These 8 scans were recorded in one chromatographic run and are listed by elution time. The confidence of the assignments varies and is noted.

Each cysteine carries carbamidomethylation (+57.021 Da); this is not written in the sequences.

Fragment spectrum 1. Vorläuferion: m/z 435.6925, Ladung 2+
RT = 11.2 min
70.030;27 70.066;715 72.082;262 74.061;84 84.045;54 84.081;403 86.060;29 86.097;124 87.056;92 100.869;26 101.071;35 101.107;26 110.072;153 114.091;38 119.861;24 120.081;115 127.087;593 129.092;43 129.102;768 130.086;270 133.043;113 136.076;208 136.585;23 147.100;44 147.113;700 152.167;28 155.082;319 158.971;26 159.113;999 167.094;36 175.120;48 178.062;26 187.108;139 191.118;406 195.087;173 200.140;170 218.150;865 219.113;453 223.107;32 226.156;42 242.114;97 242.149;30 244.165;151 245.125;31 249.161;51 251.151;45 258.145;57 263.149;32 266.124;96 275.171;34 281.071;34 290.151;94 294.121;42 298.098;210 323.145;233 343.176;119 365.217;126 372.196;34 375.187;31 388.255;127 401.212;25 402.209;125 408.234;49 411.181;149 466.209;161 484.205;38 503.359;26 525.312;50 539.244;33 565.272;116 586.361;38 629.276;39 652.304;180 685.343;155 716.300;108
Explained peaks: 175.120 y1 | 466.209 y4 | 629.276 y5 | 716.300 y6 | 155.082 b2 | 242.114 b3 | 245.125 y2-NH3 | 402.209 y4-CH4SO | 565.272 y5-CH4SO | 652.304 y6-CH4SO | 127.087 a2 | 70.066 Imm-P | 136.076 Imm-Y
Proposed peptides:
1. GPSYGM[+15.9949]SR, 0.40

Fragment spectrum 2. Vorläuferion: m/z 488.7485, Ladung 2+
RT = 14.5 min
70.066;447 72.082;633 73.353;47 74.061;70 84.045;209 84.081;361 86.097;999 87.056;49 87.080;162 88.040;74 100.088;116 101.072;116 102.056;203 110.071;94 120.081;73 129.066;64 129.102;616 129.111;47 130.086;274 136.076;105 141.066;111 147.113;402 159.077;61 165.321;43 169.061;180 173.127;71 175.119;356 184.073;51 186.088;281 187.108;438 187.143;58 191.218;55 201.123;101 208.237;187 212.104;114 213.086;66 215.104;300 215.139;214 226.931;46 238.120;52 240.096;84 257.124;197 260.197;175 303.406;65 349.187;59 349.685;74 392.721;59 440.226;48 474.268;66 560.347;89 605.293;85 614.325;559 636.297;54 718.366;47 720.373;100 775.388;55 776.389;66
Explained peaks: 147.113 y1 | 260.197 y2 | 720.373 y6 | 186.088 b2 | 257.124 b3 | 129.102 y1-H2O | 130.086 y1-NH3 | 215.139 y4-NH3^2 | 169.061 b2-NH3 | 240.096 b3-NH3 | 72.082 Imm-V | 84.081 Imm-K-NH3 | 86.097 Imm-L/I | 87.056 Imm-N
Proposed peptides:
1. ANACNSVIK, 0.75

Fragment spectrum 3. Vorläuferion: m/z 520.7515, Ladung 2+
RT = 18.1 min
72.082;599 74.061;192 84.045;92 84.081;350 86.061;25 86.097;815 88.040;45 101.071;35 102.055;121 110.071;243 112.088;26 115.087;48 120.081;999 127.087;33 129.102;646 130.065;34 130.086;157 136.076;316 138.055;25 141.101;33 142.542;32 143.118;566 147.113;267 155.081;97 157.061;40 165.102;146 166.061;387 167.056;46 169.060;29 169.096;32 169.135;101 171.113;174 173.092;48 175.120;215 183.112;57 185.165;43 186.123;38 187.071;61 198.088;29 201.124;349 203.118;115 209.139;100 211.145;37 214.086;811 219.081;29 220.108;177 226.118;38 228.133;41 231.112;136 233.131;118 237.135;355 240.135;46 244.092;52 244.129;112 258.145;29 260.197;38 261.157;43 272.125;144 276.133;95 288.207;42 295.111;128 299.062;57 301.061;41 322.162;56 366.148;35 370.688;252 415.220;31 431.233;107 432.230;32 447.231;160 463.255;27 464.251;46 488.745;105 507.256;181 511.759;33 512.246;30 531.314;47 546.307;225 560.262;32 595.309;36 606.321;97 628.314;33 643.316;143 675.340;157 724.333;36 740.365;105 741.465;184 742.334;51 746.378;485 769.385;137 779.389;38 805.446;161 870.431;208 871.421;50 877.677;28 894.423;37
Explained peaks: 175.120 y1 | 447.231 y4 | 675.340 y6 | 746.378 y7 | 295.111 b2 | 366.148 b3 | 231.112 b2-CH4SO | 488.745 precursor-CH4SO^2 | 240.135 internal-VGT-H2O | 258.145 internal-VGT | 72.082 Imm-V | 74.061 Imm-T | 84.045 Imm-E-H2O | 102.055 Imm-E | 112.088 Imm-R-NH3 | 120.081 Imm-F
Proposed peptides:
1. FM[+15.9949]AEVGTNR, 0.50

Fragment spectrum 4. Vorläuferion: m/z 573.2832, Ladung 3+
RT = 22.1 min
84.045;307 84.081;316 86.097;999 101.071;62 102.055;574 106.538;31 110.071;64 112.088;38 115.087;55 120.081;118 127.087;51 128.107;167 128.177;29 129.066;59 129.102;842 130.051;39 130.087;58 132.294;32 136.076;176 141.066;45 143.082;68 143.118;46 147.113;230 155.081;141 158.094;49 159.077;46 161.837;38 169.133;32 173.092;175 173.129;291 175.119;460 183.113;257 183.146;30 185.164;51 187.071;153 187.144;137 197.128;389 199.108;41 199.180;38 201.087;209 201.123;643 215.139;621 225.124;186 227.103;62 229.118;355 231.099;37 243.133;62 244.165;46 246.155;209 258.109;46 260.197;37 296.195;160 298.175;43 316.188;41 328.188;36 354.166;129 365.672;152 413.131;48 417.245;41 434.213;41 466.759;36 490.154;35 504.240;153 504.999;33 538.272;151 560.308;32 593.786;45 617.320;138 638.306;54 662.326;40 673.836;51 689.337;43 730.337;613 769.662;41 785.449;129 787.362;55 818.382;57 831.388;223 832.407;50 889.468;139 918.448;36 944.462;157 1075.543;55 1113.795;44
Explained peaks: 175.119 y1 | 417.245 y3 | 617.320 y5 | 889.468 y8 | 1075.543 y10 | 538.272 y10^2 | 638.306 y12^2 | 673.836 y13^2 | 243.133 b2 | 158.094 y1-NH3 | 593.786 y11-H2O^2 | 225.124 b2-H2O | 354.166 b3-H2O | 102.055 a1 | 215.139 a2 | 258.109 internal-AEG | 84.045 Imm-E-H2O | 84.081 Imm-K-NH3 | 86.097 Imm-L/I | 112.088 Imm-R-NH3
Proposed peptides:
1. ELEAAEGEGSKAELER, 0.90
Likely interfering peptide: VTLTPEEEAR [z=2] - 201.123 b2 | 246.155 y2 | 504.240 y4 | 730.337 y6 | 831.388 y7 | 944.462 y8

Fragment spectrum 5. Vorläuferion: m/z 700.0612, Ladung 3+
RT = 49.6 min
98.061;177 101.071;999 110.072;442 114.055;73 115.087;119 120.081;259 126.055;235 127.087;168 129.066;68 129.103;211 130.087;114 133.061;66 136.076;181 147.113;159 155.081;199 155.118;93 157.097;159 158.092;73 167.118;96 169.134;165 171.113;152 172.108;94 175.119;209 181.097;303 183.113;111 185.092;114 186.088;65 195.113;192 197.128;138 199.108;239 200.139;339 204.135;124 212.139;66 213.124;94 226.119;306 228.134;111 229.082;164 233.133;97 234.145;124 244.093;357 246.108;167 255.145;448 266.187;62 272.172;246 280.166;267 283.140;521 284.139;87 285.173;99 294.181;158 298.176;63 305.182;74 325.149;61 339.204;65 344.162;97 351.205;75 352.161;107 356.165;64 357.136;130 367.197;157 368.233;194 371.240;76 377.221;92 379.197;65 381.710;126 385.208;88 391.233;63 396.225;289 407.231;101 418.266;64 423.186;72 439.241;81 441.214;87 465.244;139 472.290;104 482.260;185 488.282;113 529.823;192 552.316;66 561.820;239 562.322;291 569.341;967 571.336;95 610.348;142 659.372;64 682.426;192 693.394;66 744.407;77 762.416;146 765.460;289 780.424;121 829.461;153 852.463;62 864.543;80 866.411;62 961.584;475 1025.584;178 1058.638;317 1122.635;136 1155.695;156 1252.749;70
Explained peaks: 147.113 y1 | 234.145 y2 | 305.182 y3 | 186.088 b2 | 283.140 b3 | 396.225 b4 | 1025.584 b11 | 1122.635 b12 | 129.103 y1-H2O | 130.087 y1-NH3 | 385.208 y4-NH3 | 379.197 b4-NH3 | 158.092 a2 | 255.145 a3 | 368.233 a4 | 101.071 Imm-Q | 120.081 Imm-F
Proposed peptides:
1. GQPLPPLPAGPPDPFKSPASK, 0.60

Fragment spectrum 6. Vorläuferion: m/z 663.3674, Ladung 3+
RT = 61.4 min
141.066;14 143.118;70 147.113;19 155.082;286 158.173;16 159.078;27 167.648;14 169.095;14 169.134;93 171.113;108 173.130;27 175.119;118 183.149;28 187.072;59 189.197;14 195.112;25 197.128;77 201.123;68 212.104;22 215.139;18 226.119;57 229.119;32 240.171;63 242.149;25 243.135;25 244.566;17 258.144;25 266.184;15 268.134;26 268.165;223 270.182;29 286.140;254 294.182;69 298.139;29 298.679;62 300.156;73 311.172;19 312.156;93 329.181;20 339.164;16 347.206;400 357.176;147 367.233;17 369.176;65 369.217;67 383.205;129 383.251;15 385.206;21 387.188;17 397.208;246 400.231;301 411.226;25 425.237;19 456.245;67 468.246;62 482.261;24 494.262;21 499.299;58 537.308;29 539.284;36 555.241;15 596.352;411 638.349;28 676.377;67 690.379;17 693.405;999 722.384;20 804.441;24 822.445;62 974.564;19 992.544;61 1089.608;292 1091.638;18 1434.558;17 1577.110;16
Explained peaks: none
Proposed peptides: unknown

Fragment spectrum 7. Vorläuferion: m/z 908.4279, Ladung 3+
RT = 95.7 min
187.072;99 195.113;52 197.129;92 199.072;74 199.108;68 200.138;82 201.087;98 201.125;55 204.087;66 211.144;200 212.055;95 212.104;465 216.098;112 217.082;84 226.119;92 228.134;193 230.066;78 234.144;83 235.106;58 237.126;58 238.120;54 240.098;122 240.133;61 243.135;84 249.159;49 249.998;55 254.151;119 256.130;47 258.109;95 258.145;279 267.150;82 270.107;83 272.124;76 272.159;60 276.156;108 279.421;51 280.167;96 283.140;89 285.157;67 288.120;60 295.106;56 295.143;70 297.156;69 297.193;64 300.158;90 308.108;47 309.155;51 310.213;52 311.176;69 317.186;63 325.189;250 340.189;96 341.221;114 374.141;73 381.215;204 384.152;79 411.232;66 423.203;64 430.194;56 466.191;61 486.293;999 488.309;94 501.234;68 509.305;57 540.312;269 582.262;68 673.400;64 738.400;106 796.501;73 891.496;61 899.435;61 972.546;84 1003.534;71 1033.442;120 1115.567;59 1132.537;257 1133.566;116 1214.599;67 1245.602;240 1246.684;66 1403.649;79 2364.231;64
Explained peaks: none
Proposed peptides: unidentified

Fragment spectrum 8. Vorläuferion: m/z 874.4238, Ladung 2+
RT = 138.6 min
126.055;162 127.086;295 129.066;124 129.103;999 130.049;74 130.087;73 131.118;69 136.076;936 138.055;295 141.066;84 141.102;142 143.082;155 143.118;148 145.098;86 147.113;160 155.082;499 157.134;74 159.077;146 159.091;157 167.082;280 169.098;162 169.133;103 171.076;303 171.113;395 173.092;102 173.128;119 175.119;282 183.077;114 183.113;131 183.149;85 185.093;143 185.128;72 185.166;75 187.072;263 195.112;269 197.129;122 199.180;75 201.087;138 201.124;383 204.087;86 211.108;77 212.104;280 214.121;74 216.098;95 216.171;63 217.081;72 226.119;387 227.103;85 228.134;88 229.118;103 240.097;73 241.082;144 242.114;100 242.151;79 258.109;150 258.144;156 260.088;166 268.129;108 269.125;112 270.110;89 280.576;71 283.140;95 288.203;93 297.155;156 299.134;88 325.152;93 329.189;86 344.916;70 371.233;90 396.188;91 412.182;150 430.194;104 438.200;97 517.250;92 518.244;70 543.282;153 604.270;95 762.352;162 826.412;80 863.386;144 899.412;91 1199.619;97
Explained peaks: none
Proposed peptides: unknown

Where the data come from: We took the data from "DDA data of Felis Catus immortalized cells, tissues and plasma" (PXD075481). Organism of origin: Felis catus. Experimental condition: material: brain tissue; health: healthy. Proteins were proteolysed with trypsin. Peptides were fragmented with HCD and the spectra were recorded on Q Exactive HF.